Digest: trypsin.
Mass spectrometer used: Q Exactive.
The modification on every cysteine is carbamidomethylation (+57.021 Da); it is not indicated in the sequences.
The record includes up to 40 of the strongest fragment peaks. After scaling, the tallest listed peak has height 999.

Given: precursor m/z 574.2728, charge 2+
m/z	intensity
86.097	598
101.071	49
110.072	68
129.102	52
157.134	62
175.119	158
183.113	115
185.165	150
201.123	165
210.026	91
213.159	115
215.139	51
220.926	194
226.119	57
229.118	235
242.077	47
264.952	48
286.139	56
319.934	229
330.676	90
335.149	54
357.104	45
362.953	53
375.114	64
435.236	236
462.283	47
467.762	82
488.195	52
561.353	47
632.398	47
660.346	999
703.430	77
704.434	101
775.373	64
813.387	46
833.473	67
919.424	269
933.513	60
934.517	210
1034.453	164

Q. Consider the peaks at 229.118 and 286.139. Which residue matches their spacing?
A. The gap equals 57.021 and corresponds to glycine (G), which has a residue mass of 57.021.

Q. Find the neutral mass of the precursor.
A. 1146.531 Da, calculated as (m/z − 1.00728) × 2.

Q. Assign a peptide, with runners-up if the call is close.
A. LDGSDPQPYR
Confidence: 0.99

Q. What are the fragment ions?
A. 86.10 = L/I immonium, 101.07 = Q immonium, 175.12 = y(1), 201.12 = a(2), 226.12 = PQ internal, 229.12 = b(2), 286.14 = b(3), 330.68 = y(5)^2, 375.11 = DGSD internal, 435.24 = y(3), 488.20 = b(5), 660.35 = y(5), 775.37 = y(6), 919.42 = y(8), 1034.45 = y(9)

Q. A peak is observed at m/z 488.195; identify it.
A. You are looking at b(5) at m/z 488.195, which corresponds to the first 5 residues (LDGSD), charge 1+.

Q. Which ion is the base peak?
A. Ion: y(5). m/z: 660.346. Corresponds to the last 5 residues (PQPYR), charge 1+.

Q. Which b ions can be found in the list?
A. b2, b3 and b5.